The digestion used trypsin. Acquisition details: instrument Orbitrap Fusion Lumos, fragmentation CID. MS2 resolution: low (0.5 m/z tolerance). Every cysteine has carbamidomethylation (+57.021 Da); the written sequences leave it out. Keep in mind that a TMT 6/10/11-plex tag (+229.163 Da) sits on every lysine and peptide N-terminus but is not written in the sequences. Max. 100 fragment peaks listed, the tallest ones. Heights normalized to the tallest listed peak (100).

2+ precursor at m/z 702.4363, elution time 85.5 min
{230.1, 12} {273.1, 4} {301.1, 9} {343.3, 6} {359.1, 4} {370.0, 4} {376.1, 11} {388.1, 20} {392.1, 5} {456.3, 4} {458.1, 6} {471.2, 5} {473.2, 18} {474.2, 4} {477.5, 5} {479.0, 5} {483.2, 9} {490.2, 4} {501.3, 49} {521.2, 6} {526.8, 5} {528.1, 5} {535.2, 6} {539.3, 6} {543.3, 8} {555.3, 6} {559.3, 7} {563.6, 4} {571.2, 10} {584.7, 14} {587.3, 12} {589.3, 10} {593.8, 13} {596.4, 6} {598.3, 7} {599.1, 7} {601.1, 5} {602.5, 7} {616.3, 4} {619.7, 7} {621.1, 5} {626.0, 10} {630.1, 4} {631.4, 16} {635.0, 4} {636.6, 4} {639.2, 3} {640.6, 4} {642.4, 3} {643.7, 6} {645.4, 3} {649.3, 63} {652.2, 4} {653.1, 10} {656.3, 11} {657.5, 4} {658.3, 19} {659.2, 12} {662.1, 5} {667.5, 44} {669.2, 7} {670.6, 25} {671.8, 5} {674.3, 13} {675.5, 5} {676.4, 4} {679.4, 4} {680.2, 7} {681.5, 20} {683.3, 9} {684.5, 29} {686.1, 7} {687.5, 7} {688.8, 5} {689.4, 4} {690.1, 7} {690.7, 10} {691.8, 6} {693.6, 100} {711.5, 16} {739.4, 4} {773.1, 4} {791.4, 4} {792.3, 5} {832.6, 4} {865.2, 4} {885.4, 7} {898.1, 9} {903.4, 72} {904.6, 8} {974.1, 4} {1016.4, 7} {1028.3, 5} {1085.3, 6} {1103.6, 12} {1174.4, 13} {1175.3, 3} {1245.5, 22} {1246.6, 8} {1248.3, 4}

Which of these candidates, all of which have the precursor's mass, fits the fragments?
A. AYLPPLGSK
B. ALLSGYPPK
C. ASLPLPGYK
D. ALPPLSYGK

ASLPLPGYK, listed as C. Ion matches (b and y): 6 for A, 6 for B, 14 for C and 6 for D.

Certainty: almost certain
Fragment matches:
273.1: a1
301.1: b1
376.1: y1
388.1: b2
473.2: a3
483.2: b3-H2O
501.3: b3
539.3: y2
596.4: y3
598.3: b4
711.5: b5
903.4: y6
904.6: y6 M+1
1103.6: y8